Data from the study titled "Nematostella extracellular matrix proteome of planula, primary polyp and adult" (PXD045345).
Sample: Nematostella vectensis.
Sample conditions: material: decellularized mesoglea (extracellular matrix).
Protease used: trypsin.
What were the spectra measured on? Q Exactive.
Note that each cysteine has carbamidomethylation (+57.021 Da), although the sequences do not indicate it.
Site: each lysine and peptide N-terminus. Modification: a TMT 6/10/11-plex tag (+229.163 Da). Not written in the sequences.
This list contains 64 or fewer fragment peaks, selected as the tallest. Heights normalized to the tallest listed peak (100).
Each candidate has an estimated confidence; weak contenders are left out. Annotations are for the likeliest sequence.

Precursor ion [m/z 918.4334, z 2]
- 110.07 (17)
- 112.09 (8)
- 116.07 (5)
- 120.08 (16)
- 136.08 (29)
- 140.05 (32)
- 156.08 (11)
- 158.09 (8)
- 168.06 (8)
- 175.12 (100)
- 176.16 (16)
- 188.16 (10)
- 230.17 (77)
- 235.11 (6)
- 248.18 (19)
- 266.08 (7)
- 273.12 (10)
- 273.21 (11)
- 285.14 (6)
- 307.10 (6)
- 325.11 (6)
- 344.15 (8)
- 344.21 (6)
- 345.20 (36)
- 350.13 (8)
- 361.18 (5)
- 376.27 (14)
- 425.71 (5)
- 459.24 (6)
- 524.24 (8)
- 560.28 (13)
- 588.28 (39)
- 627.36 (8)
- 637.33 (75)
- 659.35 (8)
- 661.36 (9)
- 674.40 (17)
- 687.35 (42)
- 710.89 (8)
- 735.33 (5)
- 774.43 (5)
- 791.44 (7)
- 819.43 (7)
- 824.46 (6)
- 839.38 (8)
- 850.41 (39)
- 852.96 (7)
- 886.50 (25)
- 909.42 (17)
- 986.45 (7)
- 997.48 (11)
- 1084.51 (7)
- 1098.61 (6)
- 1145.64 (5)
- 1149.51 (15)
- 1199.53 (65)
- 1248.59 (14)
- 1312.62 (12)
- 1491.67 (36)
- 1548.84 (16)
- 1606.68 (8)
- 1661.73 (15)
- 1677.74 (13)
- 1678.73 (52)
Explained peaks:
175.12  y1
361.18  y3
524.24  y4
637.33  y5
839.38  y7
986.45  y8
1149.51  y9
1248.59  y10
1491.67  y13
345.20  b1
459.24  b3
588.28  b4
687.35  b5
850.41  b6
997.48  b7
1084.51  b8
1199.53  b9
1312.62  b10
1661.73  b13
158.09  y1-NH3
273.12  y2-NH3
344.15  y3-NH3
735.33  y6-NH3
560.28  a4
659.35  a5
909.42  parent-H2O++
235.11  int. FS
350.13  int. FSD
112.09  imm(R-NH3)
120.08  imm(F)
136.08  imm(Y)
230.17  cleaved tag
Hits:
1. DGGEVYFSDIYADR (0.99)
Modifications: only the fixed ones; Calculated mass: 1834.8576 Da; Precursor mass error: -2.9 ppm; Share of listed intensity explained: 66%; Backbone bonds with an ion: 11 of 13; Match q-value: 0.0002; Taxon: Nematostella vectensis; Residues the ladder does not order: A12-D13